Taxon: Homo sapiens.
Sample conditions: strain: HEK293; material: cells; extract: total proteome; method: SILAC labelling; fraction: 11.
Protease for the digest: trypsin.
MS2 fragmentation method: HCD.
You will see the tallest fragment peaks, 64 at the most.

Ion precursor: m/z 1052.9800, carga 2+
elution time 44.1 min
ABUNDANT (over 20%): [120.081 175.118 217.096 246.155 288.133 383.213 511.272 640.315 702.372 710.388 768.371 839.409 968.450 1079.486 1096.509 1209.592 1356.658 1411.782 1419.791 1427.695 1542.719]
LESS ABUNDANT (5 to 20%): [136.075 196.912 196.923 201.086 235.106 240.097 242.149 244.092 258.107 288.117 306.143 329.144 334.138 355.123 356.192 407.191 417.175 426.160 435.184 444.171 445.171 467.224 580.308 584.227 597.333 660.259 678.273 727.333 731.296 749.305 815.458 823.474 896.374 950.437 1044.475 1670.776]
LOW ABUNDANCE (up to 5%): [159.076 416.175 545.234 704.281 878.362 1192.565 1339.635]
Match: FSAEQDAFLQEAQEQHAR (near certain, 99%)
Modified residues: none
Intensity explained: 79%
Taxon: Homo sapiens
Neutral mass: 2103.945 Da
Labelled peaks: {"175.118": "y1", "246.155": "y2", "383.213": "y3", "511.272": "y4", "640.315": "y5", "768.371": "y6", "839.409": "y7", "968.450": "y8", "1096.509": "y9", "1209.592": "y10", "1356.658": "y11", "1427.695": "y12", "1542.719": "y13", "1670.776": "y14", "235.106": "b2", "306.143": "b3", "435.184": "b4", "678.273": "b6", "749.305": "b7", "896.374": "b8", "950.437": "y8-H2O", "1079.486": "y9-NH3", "1192.565": "y10-NH3", "1339.635": "y11-NH3", "217.096": "b2-H2O", "288.133": "b3-H2O", "417.175": "b4-H2O", "545.234": "b5-H2O", "660.259": "b6-H2O", "731.296": "b7-H2O", "878.362": "b8-H2O", "407.191": "a4", "1044.475": "p-NH3^2+", "159.076": "internal SA", "201.086": "internal AE", "240.097": "internal EQ-H2O", "242.149": "internal LQ", "244.092": "internal QD", "258.107": "internal EQ", "288.117": "internal SAE", "329.144": "internal AEQ", "334.138": "internal DAF", "416.175": "internal SAEQ", "444.171": "internal AEQD", "120.081": "F immonium"}